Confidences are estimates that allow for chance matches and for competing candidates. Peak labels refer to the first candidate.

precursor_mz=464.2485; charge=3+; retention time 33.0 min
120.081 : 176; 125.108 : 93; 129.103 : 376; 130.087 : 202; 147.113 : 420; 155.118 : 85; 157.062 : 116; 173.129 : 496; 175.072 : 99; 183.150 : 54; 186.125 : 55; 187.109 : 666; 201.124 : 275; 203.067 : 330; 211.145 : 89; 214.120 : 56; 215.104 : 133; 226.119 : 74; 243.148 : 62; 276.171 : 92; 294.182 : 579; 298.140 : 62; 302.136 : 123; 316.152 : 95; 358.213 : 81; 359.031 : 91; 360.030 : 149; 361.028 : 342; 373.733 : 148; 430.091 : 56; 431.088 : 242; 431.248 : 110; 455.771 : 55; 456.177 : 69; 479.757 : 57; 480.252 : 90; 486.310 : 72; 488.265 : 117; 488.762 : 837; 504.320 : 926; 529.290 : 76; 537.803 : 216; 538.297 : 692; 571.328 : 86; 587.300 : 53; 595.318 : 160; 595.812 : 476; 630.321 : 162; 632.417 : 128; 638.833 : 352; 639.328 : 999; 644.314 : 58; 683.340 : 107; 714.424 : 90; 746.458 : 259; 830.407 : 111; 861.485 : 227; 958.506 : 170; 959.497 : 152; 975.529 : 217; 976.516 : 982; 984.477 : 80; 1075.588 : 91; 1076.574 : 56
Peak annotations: 147.113 y1, 294.182 y2, 504.320 y4, 632.417 y5, 746.458 y6, 373.733 y6(2+), 861.485 y7, 431.248 y7(2+), 976.516 y8, 488.762 y8(2+), 1075.588 y9, 538.297 y9(2+), 595.812 y10(2+), 639.328 y11(2+), 201.124 b2, 316.152 b3, 984.477 b9, 129.103 y1-18, 130.087 y1-17, 276.171 y2-18, 486.310 y4-18, 958.506 y8-18, 959.497 y8-17, 479.757 y8-18(2+), 480.252 y8-17(2+), 529.290 y9-18(2+), 587.300 y10-17(2+), 630.321 y11-18(2+), 298.140 b3-18, 173.129 a2, 175.072 SD-28 internal, 183.150 PI-28 internal, 187.109 DV-28 internal, 203.067 SD internal, 211.145 PI internal, 215.104 DV internal, 243.148 NK internal, 302.136 SDV internal, 358.213 PIF internal, 120.081 Imm-F
Matches:
1) LSDVN[Deamidated]DNKPIFK	near certain, 99%
Mods: deamidation on N5; Formula: C62H99N15O21; Calculated monoisotopic mass: 1389.7140 Da; Precursor mass error: +6.9 ppm; Share of listed intensity explained: 79%; Bond coverage: 11 of 11; Protein: Cadherin-19 (CDH19, Q9H159); Position in protein: 246-257; Species: Homo sapiens; Measured neutral mass: 1389.724 Da; Residues whose order the peaks leave open: none

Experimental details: The sample under study is from Homo sapiens. Digestion was done with trypsin. Dissociation method: HCD.